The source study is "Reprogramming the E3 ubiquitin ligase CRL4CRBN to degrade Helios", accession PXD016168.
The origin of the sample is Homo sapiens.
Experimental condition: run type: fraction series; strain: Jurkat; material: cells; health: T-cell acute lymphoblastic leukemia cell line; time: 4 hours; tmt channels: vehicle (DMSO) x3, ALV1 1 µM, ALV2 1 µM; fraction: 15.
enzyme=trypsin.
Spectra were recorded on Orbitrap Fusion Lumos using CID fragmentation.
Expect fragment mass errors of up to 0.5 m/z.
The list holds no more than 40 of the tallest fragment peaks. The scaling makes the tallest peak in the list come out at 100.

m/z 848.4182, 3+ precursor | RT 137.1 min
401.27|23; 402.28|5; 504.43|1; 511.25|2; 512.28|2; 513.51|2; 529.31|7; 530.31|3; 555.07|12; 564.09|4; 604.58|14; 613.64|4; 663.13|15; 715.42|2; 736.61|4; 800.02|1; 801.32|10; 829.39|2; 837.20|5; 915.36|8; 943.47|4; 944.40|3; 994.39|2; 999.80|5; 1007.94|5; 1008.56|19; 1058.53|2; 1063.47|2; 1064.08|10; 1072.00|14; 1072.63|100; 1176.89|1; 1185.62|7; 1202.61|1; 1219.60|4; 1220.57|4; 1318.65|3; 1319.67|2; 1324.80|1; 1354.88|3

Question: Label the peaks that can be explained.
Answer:
401.27: y3
402.28: y3 isotope
529.31: y4
530.31: y4 isotope
555.07: b8-H2O 2+
604.58: b9-H2O 2+
613.64: b9 2+
663.13: b10 2+
715.42: y5
736.61: b11 2+
801.32: b12 2+
829.39: y6
915.36: b14 2+
943.47: y7
944.40: y7 isotope
1007.94: b15 2+
1072.00: b16 2+
1219.60: y9
1220.57: y9 isotope
1318.65: y10
1319.67: y10 isotope
1324.80: b10

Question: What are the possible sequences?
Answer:
* [TMT6plex]-DVHEDSLTVVFENNWQPER - 99%

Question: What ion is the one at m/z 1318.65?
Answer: You are looking at y10 at m/z 1318.65, which corresponds to the last 10 residues (VFENNWQPER), charge 1+.

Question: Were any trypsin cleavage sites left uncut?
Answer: No missed sites.

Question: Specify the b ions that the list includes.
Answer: b9, b10, b11, b12, b14, b15 and b16.

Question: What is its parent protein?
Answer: RNA-binding protein FXR1 (FXR1, P51114), residues 22 to 40.